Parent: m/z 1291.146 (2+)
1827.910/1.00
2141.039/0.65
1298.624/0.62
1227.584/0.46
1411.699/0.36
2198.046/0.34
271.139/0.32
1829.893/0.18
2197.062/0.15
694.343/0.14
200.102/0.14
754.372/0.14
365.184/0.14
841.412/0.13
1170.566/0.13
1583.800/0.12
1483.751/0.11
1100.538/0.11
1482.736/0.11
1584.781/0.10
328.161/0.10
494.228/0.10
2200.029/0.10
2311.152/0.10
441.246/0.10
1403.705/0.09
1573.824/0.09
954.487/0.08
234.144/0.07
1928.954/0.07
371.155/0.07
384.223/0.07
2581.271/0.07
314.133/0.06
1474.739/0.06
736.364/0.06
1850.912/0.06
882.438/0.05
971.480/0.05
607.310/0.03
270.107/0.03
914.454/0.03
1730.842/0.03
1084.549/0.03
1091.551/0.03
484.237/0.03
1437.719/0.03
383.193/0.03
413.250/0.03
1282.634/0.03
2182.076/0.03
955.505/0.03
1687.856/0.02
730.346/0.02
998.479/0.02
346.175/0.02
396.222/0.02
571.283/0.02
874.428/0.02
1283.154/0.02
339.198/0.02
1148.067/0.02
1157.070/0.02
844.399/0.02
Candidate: AQALGPDTPFTAIAGSEIFSLEMSK (prob. 99%)
Modifications: none
Elemental formula: C115H181N27O38S
Share of listed intensity explained: 80%
Backbone bonds with an ion: 20 of 24
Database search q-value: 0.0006
From protein: RuvB-like 2 (RUVBL2, Q9Y230)
Position in protein: 91-115
Neutral mass: 2580.277 Da
Termini: one end was not made by the enzyme
Stretches of unproven order: A1-Q2, P6-D7, S16-E17, S24-K25
Assignments: {"200.102": "b2", "234.144": "y2", "270.107": "internal GPD", "271.139": "b3", "314.133": "internal PDT", "339.198": "internal ALGP", "346.175": "internal TPF", "365.184": "y3", "371.155": "internal GPDT", "383.193": "internal LGPD", "384.223": "b4", "413.250": "a5", "441.246": "b5", "494.228": "y4", "607.310": "y5", "694.343": "y6", "736.364": "b8-H2O", "754.372": "b8", "841.412": "y7", "914.454": "y17^2", "954.487": "y8", "998.479": "b10", "1170.566": "b12", "1227.584": "y11", "1282.634": "p-NH3^2", "1298.624": "y12", "1411.699": "b15", "1482.736": "y14", "1483.751": "y14 isotope", "1583.800": "y15", "1730.842": "y16", "1827.910": "y17", "1928.954": "y18", "2141.039": "y20", "2198.046": "y21", "2311.152": "y22", "2581.271": "p"}

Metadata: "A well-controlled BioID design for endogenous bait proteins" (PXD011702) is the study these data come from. Origin (species): Homo sapiens. Sample conditions: strain: HCT116; material: cells; treatment: doxorubicin and biotin; dose: doxorubicin 1 µM; biotin 50 µM; time: 24 h; medium: McCoy's 5A with dialyzed FBS; extract: streptavidin enrichment of biotinylated proteins. Proteins were proteolysed with trypsin. The peptides were measured on Q Exactive. Charge deconvolution was applied to those fragments whose charge was readable.